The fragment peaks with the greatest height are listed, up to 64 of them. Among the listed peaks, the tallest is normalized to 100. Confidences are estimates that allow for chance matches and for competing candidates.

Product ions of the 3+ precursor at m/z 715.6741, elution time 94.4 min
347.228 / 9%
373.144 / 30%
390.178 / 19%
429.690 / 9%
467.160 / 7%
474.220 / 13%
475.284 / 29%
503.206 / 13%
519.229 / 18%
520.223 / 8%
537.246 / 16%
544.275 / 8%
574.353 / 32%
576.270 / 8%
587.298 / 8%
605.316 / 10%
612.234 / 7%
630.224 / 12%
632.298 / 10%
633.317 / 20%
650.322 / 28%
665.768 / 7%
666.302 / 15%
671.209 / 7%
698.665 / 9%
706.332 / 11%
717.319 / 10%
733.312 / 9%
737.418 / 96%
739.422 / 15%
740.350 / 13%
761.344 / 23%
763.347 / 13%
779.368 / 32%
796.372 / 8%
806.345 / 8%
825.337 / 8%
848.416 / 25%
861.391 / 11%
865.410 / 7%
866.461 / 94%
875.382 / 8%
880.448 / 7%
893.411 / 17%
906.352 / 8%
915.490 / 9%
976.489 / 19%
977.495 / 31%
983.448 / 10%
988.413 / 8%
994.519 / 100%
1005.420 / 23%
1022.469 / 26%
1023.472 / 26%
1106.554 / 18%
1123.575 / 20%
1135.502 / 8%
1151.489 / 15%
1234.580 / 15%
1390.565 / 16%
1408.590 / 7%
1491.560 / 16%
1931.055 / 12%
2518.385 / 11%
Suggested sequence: QAW[+3.9949]FIENEEQEYVQTVK (confidence 85%)
Modifications: oxidation to kynurenine on W3; Monoisotopic mass: 2144.0062 Da; Bond coverage: 12 of 16; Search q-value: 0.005; Protein's organism: Homo sapiens; Neutral mass: 2144.000 Da; Residues whose order the peaks leave open: Q1-W3, T15-K17
Ions assigned:
347.228	y3
475.284	y4
574.353	y5
737.418	y6
866.461	y7
994.519	y8
1123.575	y9
390.178	b3
537.246	b4
650.322	b5
779.368	b6
893.411	b7
1022.469	b8
1151.489	b9
1408.590	b11
977.495	y8-NH3
1106.554	y9-NH3
1234.580	y10-H2O
796.372	y13-NH3++
373.144	b3-NH3
519.229	b4-H2O
520.223	b4-NH3
1005.420	b8-NH3
1390.565	b11-H2O
1023.472	b8 isotope

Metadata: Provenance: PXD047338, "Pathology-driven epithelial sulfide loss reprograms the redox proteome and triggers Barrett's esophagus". Sample origin: Homo sapiens. Conditions of this sample: material: esophageal biopsy. Digestion protease: trypsin. Instrument for these spectra: timsTOF Pro 2.